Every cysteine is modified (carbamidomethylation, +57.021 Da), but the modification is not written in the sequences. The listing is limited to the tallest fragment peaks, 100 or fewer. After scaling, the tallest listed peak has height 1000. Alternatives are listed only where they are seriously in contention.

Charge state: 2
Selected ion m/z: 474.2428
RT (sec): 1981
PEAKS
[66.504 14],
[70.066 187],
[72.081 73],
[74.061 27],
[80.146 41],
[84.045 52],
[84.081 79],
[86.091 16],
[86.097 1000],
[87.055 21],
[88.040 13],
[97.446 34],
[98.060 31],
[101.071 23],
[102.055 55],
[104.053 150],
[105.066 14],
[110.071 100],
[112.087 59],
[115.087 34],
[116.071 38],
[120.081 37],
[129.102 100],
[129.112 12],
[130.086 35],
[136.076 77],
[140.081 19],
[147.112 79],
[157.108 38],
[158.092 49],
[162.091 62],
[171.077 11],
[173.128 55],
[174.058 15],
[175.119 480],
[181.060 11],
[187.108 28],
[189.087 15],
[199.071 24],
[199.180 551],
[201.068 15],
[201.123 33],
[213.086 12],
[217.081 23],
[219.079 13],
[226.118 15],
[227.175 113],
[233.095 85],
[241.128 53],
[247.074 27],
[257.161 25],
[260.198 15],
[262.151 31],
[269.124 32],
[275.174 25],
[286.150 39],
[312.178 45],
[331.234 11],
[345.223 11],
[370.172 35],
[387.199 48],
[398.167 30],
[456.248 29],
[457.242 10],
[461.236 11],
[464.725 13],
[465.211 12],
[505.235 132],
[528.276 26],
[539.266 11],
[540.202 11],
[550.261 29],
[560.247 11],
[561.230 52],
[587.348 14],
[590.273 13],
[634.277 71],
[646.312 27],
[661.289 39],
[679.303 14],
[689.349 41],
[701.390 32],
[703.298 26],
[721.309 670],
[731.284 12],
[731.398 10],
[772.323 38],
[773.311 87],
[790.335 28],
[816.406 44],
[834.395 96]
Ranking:
#1 LLSESNER [confident, 98%]
Calculated monoisotopic mass: 946.4720 Da
Mass error: -1.0 ppm
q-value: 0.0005
Precursor neutral mass: 946.471 Da
Order not shown by the fragments: S5-E7
Explained peaks:
y(1)	175.119
y(4)	505.235
y(5)	634.277
y(6)	721.309
y(7)	834.395
b(2)	227.175
y(1)-H2O	157.108
y(1)-NH3	158.092
y(2)-H2O	286.150
y(6)-H2O	703.298
a(2)	199.180
internal LS-CO	173.128
internal SE-CO	189.087
internal SE-H2O	199.071
internal LS	201.123
internal SE	217.081
immonium E-H2O	84.045
immonium L/I	86.097
immonium N	87.055
immonium E	102.055
immonium R-NH3	112.087
immonium R	129.112

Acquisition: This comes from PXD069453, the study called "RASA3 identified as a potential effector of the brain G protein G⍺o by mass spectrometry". Sample origin: Mus musculus. The sample: material: whole brain lysate immunoprecipitate; treatment: anti-Gαo IP, GDP; dose: 100 µM nucleotide; extract: gel plug in-gel tryptic digest. Digested with trypsin. Instrument: Q Exactive Plus, HCD.